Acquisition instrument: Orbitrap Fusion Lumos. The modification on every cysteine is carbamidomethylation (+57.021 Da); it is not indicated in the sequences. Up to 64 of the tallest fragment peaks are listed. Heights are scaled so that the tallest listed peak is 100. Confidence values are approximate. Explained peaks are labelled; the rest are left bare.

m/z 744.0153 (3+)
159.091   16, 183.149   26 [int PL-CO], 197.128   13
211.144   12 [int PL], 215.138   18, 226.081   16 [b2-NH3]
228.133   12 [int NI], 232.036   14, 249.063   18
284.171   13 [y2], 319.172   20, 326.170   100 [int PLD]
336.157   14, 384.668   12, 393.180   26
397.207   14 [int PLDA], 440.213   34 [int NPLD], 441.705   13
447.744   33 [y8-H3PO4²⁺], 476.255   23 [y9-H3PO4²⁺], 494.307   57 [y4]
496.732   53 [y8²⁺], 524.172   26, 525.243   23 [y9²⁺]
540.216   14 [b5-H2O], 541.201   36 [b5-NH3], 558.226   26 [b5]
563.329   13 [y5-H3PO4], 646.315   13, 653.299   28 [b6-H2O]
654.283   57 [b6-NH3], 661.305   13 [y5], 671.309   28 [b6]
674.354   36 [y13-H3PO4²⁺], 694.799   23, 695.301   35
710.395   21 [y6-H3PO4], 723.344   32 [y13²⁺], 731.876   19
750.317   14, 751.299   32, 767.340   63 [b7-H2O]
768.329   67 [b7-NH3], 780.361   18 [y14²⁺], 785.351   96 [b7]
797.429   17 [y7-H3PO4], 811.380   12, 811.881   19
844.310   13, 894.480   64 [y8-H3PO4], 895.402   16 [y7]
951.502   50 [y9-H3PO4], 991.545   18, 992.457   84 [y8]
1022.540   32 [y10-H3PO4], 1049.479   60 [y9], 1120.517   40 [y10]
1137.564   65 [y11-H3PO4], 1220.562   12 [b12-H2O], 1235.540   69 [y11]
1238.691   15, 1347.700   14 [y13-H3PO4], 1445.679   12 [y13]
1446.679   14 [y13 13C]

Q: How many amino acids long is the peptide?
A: The peptide has 20 residues.

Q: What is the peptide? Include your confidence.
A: QNSNNINPLDAGPSFS(+79.97)PLHK (high)

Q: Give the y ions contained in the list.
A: y2, y4, y5, y7, y8, y9, y10, y11, y13 and y14.